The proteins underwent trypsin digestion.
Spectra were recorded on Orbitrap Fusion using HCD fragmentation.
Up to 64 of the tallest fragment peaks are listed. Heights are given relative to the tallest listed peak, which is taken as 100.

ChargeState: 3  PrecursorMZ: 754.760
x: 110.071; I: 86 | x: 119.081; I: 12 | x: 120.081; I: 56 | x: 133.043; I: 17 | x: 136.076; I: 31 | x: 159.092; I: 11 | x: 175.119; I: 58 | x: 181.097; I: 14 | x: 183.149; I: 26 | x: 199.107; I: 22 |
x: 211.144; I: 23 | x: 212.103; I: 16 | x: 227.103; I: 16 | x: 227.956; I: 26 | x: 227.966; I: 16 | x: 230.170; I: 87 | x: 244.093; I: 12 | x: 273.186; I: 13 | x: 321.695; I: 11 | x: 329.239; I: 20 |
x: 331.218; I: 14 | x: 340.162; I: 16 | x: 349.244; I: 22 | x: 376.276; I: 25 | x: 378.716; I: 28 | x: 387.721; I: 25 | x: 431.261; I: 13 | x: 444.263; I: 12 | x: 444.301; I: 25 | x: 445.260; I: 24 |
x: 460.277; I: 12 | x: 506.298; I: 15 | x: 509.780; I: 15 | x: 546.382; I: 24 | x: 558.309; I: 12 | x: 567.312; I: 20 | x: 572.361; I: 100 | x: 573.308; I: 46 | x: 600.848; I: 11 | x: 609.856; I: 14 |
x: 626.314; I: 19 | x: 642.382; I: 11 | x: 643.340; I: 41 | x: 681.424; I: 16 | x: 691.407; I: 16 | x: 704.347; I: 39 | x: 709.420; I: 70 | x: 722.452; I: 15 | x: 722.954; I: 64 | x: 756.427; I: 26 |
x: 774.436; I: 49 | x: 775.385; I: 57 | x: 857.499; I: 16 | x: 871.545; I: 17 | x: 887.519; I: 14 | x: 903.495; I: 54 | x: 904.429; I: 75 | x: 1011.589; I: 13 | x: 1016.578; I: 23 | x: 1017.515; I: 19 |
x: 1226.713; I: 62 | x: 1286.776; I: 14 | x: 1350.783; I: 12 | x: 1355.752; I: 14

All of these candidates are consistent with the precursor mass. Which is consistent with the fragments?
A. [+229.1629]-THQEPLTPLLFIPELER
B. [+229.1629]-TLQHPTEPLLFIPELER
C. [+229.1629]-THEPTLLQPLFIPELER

Final answer: B, [+229.1629]-TLQHPTEPLLFIPELER. Matched b and y fragment ions: 9 for A, 13 for B and 7 for C.

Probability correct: 0.99
Interpreted peaks: [(110.071, "immonium H"), (120.081, "immonium F"), (175.119, "y1"), (181.097, "int PT-H2O"), (183.149, "int PL-CO"), (199.107, "int PT"), (211.144, "int PL"), (227.103, "int EP"), (230.170, "whole tag"), (331.218, "b1"), (378.716, "y6 2+"), (444.301, "b2"), (445.260, "b6-H2O 2+"), (509.780, "b7-H2O 2+"), (558.309, "b8-H2O 2+"), (567.312, "b8 2+"), (572.361, "b3"), (626.314, "y5-NH3"), (643.340, "y5"), (681.424, "a4"), (691.407, "b4-H2O"), (709.420, "b4"), (756.427, "y6"), (903.495, "y7"), (1016.578, "y8"), (1226.713, "y10"), (1355.752, "y11")]